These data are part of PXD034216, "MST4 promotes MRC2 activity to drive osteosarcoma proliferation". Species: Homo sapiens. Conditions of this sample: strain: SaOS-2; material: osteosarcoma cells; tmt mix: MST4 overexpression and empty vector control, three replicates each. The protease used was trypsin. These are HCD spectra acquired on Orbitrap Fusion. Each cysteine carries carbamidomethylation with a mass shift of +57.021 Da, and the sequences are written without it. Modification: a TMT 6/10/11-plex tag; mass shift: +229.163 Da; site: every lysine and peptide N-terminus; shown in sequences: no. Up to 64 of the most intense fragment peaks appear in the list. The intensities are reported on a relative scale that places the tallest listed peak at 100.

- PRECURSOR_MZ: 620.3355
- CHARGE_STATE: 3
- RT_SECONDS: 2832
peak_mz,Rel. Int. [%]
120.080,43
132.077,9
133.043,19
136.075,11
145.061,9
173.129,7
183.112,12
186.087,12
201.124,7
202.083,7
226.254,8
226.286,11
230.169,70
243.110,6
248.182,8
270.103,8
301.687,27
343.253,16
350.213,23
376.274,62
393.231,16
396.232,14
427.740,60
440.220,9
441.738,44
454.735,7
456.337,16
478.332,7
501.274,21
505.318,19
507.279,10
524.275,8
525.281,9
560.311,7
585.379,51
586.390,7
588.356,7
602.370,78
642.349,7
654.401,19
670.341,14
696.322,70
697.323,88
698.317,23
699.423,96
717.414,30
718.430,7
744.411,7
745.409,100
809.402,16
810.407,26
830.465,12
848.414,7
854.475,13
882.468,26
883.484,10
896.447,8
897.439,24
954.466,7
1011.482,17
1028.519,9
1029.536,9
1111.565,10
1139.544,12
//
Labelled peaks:
| m/z | ion |
|---|---|
| 376.274 | y_1 |
| 505.318 | y_2 |
| 602.370 | y_3 |
| 301.687 | y_3 2+ |
| 699.423 | y_4 |
| 350.213 | y_4 2+ |
| 830.465 | y_5 |
| 343.253 | b_1 |
| 456.337 | b_2 |
| 585.379 | b_3 |
| 745.409 | b_4 |
| 882.468 | b_5 |
| 441.738 | b_5 2+ |
| 1029.536 | b_6 |
| 717.414 | a_4 |
| 854.475 | a_5 |
| 120.080 | immonium F |
| 133.043 | immonium C(cam) |
| 230.169 | tag ion |
Candidates:
1. LLECHFMPPEK (prob. 0.99)
Modifications: only the fixed ones | Mass error: -2.2 ppm | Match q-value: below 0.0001 | Source protein: MKI67 FHA domain-interacting nucleolar phosphoprotein (NIFK, Q9BYG3) | Order not fixed by the main ion series: none